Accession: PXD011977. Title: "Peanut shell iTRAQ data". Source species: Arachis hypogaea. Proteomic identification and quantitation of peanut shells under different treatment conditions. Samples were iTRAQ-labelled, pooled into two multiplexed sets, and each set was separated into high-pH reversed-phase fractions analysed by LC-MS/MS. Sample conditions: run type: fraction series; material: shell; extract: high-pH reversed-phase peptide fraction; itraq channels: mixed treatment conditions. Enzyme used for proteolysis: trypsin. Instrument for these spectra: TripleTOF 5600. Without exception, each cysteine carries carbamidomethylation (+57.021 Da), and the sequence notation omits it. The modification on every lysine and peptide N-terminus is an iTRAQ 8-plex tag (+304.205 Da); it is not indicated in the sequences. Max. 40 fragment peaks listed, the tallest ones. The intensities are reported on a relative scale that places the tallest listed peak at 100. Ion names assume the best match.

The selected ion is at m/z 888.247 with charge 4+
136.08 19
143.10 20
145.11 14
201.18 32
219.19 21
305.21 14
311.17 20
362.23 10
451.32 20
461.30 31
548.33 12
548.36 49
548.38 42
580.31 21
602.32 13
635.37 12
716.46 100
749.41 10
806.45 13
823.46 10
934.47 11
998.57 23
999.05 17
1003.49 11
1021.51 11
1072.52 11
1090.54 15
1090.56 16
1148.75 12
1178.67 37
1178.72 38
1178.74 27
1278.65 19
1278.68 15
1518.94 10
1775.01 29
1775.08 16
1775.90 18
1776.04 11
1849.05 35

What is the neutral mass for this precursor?
From (m/z − 1.00728) × 4 we get 3548.959 Da.

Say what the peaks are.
{"451.32": "y1", "548.36": "y2", "716.46": "y4", "1148.75": "y5", "1518.94": "y9", "1849.05": "y13", "998.57": "y14++", "362.23": "b1", "461.30": "b2", "548.33": "b3", "635.37": "b4", "749.41": "b6", "934.47": "b8", "1021.51": "b9", "1278.65": "b12", "1775.01": "y12-NH3", "1003.49": "b9-H2O", "1090.54": "b10-H2O", "136.08": "immonium Y", "305.21": "intact tag"}

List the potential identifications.
GVSSGGGQSSLGYLFGSGEGEALKPAPK [very high, 99%]